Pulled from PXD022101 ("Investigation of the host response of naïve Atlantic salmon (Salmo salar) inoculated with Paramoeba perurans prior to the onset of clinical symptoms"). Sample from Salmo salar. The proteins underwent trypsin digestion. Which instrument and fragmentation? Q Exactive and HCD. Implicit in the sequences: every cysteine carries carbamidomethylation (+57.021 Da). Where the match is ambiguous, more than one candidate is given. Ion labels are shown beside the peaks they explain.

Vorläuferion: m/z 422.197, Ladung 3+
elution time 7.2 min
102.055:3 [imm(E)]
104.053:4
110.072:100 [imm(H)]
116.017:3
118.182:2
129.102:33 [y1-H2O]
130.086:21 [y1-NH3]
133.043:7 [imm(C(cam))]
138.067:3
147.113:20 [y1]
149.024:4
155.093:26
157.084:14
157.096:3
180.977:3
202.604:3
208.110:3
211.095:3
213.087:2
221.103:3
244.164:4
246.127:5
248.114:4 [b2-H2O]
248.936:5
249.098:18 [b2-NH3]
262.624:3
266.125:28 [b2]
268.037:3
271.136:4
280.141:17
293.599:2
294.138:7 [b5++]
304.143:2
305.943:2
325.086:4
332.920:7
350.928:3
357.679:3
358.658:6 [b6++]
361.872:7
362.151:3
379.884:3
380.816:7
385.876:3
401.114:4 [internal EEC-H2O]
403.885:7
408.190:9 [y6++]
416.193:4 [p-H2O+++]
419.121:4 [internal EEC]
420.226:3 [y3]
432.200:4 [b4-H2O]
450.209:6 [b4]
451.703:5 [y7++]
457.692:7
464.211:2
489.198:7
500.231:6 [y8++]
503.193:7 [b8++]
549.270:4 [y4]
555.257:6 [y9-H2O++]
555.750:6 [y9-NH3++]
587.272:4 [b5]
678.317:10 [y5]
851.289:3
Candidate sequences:
- HQPSHEECIK - 99%
Modifications: only the fixed ones
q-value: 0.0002
Protein match: Vitronectin (LOC106581031, A0A1S3NSE7)
Residues whose order the peaks leave open: H1-Q2